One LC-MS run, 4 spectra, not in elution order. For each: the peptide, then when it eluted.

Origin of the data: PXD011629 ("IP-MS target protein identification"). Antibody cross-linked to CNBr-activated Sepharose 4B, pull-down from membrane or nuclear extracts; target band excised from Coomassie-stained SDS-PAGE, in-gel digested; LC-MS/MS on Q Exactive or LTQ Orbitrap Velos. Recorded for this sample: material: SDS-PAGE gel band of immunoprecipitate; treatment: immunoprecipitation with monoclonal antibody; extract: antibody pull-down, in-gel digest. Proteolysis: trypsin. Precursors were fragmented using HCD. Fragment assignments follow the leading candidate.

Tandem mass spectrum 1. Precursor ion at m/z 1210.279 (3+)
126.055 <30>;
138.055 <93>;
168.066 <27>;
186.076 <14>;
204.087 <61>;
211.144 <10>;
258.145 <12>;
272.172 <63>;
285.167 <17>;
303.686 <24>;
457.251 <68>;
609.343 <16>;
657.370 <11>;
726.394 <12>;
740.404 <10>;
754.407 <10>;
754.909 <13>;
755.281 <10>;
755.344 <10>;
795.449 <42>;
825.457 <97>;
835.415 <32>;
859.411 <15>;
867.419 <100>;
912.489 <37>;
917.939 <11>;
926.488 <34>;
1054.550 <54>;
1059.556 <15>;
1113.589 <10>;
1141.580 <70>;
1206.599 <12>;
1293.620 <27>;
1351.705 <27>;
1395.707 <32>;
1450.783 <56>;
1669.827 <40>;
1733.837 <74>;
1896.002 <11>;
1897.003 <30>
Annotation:
m/z 272.172: y2
m/z 457.251: y4
m/z 657.370: y6
m/z 825.457: y8
m/z 912.489: y9
m/z 1059.556: y10
m/z 1206.599: y11
m/z 1293.620: y12
m/z 1733.837: y17
m/z 867.419: y17^2+
m/z 917.939: y18^2+
m/z 285.167: b2
m/z 609.343: b5
m/z 795.449: b7
m/z 926.488: b8
m/z 1054.550: b9
m/z 1141.580: b10
m/z 1351.705: b12
m/z 1450.783: b13
m/z 754.407: b14^2+
m/z 1896.002: b18
m/z 1669.827: y17-CH4SO
m/z 835.415: y17-CH4SO^2+
m/z 1113.589: a10
m/z 211.144: internal PL
m/z 258.145: internal GVT
m/z 754.909: b14^2+ isotope
Top hit: RQPNISVMQSPLVGVTSTPGTGQSM(ox)FSPASIGQPR
ID confidence: 99%
RT (min): 53.3

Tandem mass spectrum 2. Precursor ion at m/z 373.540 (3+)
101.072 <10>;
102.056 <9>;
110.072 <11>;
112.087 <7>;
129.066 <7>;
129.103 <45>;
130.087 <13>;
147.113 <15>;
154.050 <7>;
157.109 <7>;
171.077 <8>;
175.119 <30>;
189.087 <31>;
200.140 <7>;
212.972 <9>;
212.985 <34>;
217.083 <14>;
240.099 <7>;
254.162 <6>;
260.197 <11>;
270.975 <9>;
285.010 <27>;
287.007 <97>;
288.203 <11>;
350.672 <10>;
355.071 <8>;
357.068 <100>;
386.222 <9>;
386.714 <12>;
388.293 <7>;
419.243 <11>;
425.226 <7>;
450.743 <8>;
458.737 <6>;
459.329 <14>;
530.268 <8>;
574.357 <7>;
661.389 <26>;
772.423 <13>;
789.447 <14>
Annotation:
m/z 147.113: y1
m/z 260.197: y2
m/z 388.293: y3
m/z 459.329: y4
m/z 574.357: y5
m/z 661.389: y6
m/z 789.447: y7
m/z 129.103: y1-H2O
m/z 130.087: y1-NH3
m/z 772.423: y7-NH3
m/z 386.222: y7-H2O^2+
m/z 386.714: y7-NH3^2+
m/z 450.743: y8-H2O^2+
m/z 101.072: Q immonium
m/z 102.056: E immonium
Top hit: ISEQSDAKLK
ID confidence: 99%
RT (min): 21.3

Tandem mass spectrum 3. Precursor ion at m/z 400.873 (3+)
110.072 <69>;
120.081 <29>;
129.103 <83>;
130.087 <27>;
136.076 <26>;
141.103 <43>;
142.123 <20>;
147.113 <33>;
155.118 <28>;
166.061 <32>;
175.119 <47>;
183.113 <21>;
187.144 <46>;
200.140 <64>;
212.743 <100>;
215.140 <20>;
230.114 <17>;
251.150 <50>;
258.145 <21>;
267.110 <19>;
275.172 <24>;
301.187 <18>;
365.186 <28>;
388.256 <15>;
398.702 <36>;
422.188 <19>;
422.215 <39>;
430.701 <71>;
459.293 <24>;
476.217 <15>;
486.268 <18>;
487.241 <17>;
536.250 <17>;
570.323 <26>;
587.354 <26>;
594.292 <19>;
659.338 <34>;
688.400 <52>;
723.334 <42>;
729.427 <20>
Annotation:
m/z 147.113: y1
m/z 365.186: y3
m/z 594.292: y5
m/z 723.334: y6
m/z 430.701: y7^2+
m/z 487.241: y8^2+
m/z 129.103: y1-H2O
m/z 130.087: y1-NH3
m/z 301.187: y3-CH4SO
m/z 476.217: y4-NH3
m/z 659.338: y6-CH4SO
m/z 398.702: y7-CH4SO^2+
m/z 422.188: y7-NH3^2+
m/z 200.140: a2
m/z 110.072: H immonium
Top hit: NIIHETQM(ox)AK
ID confidence: 99%
RT (min): 22.1

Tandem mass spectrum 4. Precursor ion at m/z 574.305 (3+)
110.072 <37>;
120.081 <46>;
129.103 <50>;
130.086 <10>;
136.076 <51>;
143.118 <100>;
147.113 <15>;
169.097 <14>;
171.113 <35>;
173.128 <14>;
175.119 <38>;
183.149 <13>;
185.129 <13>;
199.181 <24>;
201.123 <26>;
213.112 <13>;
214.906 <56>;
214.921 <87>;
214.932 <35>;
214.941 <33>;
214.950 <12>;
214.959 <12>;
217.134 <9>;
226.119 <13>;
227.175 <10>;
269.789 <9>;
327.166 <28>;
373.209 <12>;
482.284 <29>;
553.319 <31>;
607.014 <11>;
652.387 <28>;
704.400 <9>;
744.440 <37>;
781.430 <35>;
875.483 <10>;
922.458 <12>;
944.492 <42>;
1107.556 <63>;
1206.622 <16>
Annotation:
m/z 175.119: y1
m/z 482.284: y4
m/z 553.319: y5
m/z 652.387: y6
m/z 781.430: y7
m/z 944.492: y8
m/z 1107.556: y9
m/z 1206.622: y10
m/z 171.113: b2
m/z 922.458: b9-H2O
m/z 143.118: a2
m/z 173.128: internal VT-CO
m/z 201.123: internal VT
m/z 110.072: H immonium
m/z 136.076: Y immonium
Top hit: AVGSVTVYYEVAGHLR
ID confidence: 99%
RT (min): 50.5